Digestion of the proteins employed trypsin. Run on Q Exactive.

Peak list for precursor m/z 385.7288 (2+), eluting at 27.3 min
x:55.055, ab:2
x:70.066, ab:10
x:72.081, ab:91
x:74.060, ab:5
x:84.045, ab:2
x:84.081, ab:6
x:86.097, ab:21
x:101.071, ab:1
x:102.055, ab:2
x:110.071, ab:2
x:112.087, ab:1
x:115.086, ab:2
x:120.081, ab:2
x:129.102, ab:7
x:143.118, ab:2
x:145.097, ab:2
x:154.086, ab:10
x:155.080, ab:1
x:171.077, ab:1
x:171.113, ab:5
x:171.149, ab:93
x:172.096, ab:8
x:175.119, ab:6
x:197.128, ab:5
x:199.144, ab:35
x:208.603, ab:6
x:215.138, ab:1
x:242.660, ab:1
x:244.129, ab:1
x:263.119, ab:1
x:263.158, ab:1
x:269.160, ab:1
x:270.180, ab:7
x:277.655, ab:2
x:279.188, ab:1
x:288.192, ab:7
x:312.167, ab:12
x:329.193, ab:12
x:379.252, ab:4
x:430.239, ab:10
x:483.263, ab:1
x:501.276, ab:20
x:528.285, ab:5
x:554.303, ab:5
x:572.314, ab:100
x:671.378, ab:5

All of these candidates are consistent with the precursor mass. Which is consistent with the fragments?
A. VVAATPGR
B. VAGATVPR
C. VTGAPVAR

It's A: VVAATPGR.

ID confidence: 99%
Annotation: 175.119 -> y1; 329.193 -> y3; 430.239 -> y4; 501.276 -> y5; 572.314 -> y6; 671.378 -> y7; 199.144 -> b2; 270.180 -> b3; 312.167 -> y3-NH3; 483.263 -> y5-H2O; 554.303 -> y6-H2O; 277.655 -> y6-H2O^2; 171.149 -> a2; 143.118 -> int(VA-CO); 155.080 -> int(PG); 171.113 -> int(VA); 244.129 -> int(AAT); 70.066 -> Imm-P; 72.081 -> Imm-V; 74.060 -> Imm-T; 112.087 -> Imm-R-NH3